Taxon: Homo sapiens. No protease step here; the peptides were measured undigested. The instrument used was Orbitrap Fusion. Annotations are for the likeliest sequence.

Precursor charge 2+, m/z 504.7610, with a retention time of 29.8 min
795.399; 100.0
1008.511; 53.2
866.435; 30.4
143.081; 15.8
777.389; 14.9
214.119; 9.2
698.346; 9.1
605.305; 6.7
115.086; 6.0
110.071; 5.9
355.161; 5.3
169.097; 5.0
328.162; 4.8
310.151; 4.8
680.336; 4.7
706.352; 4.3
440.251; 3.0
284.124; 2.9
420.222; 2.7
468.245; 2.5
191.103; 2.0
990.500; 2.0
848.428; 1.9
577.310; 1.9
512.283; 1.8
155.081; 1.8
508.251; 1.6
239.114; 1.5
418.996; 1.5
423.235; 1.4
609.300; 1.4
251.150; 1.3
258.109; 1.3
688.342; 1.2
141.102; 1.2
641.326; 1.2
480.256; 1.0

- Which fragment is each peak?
  191.10 = y2+, 328.16 = y3+, 512.28 = y5+, 641.33 = y6+, 698.35 = y7+, 795.40 = y8+, 866.44 = y9+, 143.08 = b2+, 214.12 = b3+, 310.15 = y3-H2O+, 423.24 = y4-H2O+, 680.34 = y7-H2O+, 777.39 = y8-H2O+, 848.43 = y9-H2O+, 115.09 = a2+, 1008.51 = p+, 141.10 = int AP-CO, 155.08 = int PG, 169.10 = int AP, 239.11 = int HT, 251.15 = int LH, 258.11 = int GEA, 284.12 = int PGE, 355.16 = int APGE, 468.25 = int PGEAL, 605.31 = int PGEALH, 110.07 = immonium H

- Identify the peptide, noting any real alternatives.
  1. AAAPGEALHTA [firm]

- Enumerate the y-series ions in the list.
  y2, y3, y5, y6, y7, y8 and y9.